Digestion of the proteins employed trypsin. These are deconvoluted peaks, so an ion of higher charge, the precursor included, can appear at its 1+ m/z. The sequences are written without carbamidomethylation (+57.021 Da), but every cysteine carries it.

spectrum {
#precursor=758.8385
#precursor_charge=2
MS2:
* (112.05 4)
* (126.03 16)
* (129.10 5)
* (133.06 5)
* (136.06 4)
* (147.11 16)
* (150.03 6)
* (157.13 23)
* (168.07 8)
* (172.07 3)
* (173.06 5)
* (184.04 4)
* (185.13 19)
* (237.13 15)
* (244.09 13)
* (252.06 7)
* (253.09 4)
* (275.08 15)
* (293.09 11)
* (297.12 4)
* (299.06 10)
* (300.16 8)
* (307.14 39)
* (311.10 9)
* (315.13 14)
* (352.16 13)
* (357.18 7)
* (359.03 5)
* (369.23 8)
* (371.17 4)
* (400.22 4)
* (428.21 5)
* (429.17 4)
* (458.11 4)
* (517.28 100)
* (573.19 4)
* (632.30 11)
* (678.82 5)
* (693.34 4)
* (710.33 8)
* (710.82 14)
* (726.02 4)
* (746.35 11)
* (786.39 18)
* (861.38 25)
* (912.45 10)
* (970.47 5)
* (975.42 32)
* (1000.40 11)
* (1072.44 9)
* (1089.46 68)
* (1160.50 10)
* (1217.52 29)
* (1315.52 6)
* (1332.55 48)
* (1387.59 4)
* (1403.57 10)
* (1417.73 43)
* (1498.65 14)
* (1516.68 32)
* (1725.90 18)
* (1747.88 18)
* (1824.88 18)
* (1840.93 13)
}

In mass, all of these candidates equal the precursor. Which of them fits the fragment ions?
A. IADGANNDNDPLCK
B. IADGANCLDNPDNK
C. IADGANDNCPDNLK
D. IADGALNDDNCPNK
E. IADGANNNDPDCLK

A (IADGANNDNDPLCK).

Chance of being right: 0.99
Peak assignments: 147.11 = y1+, 307.14 = y2+, 517.28 = y4+, 632.30 = y5+, 746.35 = y6+, 861.38 = y7+, 975.42 = y8+, 1089.46 = y9+, 1160.50 = y10+, 1217.52 = y11+, 1332.55 = y12+, 1403.57 = y13+, 185.13 = b2+, 300.16 = b3+, 357.18 = b4+, 428.21 = b5+, 1000.40 = b10+, 129.10 = y1-H2O+, 1072.44 = y9-NH3+, 1315.52 = y12-NH3+, 157.13 = a2+, 400.22 = a5+, 1516.68 = parent+, 173.06 = internal DG, 244.09 = internal ADG, 315.13 = internal ADGA, 371.17 = internal PLC